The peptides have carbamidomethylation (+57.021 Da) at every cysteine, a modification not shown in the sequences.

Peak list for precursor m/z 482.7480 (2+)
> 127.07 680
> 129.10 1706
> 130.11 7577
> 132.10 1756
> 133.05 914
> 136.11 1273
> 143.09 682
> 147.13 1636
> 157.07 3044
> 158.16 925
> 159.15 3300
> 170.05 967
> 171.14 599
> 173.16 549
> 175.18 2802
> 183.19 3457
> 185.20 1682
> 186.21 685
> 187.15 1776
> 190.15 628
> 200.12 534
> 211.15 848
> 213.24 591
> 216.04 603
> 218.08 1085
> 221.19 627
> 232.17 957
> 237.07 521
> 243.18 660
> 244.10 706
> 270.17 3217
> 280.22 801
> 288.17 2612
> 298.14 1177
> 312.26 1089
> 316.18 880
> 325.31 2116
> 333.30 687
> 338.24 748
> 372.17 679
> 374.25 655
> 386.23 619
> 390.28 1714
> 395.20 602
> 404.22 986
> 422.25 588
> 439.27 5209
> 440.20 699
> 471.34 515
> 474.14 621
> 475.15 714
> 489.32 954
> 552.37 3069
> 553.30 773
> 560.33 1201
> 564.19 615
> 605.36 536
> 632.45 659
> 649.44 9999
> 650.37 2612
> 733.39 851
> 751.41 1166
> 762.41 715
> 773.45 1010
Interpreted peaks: 175.18 is y1, 338.24 is y2, 439.27 is y3, 552.37 is y4, 649.44 is y5, 325.31 is y5²⁺, 316.18 is b2, 157.07 is y1-H2O, 422.25 is y3-NH3, 632.45 is y5-NH3, 298.14 is b2-H2O, 395.20 is b3-H2O, 288.17 is a2, 762.41 is a6, 136.11 is Y immonium, 159.15 is W immonium, 440.20 is y3+i, 553.30 is y4+i, 650.37 is y5+i
Peptide call: EWPITYR
Confidence: firm
Modifications: none; Formula: C46H65N11O12; Calculated mass: 963.4814 Da; Precursor error: +0.0 ppm; Bond coverage: 5 of 6; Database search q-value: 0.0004; Source protein: Amidohydrolase 2 (MSMEI_0612, I7FDU9); Location: 50-56

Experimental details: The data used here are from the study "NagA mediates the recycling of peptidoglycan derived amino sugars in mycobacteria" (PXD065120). Sample source (organism): Mycolicibacterium smegmatis. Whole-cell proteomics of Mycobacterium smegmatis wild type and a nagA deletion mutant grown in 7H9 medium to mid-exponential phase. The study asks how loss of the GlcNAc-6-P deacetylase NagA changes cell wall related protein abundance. The sample was digested using trypsin. Data acquired on Orbitrap Fusion. Expect fragment mass errors of up to 0.5 m/z.